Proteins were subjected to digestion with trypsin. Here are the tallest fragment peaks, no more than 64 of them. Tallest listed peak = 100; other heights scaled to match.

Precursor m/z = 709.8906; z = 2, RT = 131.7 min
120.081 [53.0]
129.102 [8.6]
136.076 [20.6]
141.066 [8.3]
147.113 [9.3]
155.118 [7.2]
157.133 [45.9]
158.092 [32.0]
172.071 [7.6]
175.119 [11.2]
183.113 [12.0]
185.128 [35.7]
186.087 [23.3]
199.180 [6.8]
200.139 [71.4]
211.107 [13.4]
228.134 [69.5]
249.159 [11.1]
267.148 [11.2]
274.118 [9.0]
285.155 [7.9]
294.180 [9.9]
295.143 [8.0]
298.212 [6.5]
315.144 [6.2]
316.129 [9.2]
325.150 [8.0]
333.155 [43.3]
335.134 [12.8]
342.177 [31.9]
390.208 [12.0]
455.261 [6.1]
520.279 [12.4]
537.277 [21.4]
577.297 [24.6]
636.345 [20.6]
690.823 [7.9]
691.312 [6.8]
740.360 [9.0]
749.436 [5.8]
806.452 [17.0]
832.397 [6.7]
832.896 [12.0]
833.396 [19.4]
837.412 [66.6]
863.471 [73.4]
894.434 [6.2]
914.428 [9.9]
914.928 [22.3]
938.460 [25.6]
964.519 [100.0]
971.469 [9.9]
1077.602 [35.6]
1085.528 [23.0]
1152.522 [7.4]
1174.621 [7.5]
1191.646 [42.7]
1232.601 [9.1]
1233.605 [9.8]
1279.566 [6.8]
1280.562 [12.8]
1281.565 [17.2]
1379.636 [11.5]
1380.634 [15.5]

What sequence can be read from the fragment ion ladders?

A neutral mass of 1417.767 Da follows from the precursor at m/z 709.8906 with charge 2+.

Beginning at water plus a proton (19.018), read the y ions from the C-terminus:
y1 175.119: +156.101 = R
y3 390.208: +215.089 = maybe N + T, or Q + S; order not shown
y4 537.277: +147.069 = F
y5 636.345: +99.068 = V
y6 749.436: +113.091 = L/I
y7 806.452: +57.016 = G
y8 863.471: +57.019 = G
y9 964.519: +101.048 = T
y10 1077.602: +113.083 = L/I
y11 1191.646: +114.044 = N
From the final y ion to the whole peptide (MH+): 227.13 = maybe A + R, or L/I + N, or Q + V; order not shown

Take a proton (1.007) as the start and read the b series from the N-terminus:
b2 228.134: +227.127 = maybe A + R, or L/I + N, or Q + V; order not shown
b3 342.177: +114.043 = N
b4 455.261: +113.084 = L/I

Together the steps give [227.127]NLTGGLVF[215.089]R, with each open stretch written as its mass. Mass does not tell L from I, so L stands for either.

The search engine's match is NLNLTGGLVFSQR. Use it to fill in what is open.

NL accounts for the 227.127 gap (calc. 227.127).
SQ accounts for the 215.089 gap (calc. 215.091).
Calculated mass 1417.768 Da; observed 1417.767 Da.

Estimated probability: 99%
Peaks accounted for: y1 = 175.119; y3 = 390.208; y4 = 537.277; y5 = 636.345; y6 = 749.436; y7 = 806.452; y8 = 863.471; y9 = 964.519; y10 = 1077.602; y11 = 1191.646; b2 = 228.134; b3 = 342.177; b4 = 455.261; y1-NH3 = 158.092; y11-NH3 = 1174.621; b2-NH3 = 211.107; b3-NH3 = 325.150; a2 = 200.139; Imm-F = 120.081
Likely interfering peptide: NAFFTPYGPEFK (2+, m/z 709.34): y1 = 147.113; b2 = 186.087; y2 = 294.180; b3 = 333.155; y4 = 520.279; y5 = 577.297; y6 = 740.360; y7 = 837.412; y8 = 938.460; y9 = 1085.528; y10 = 1232.601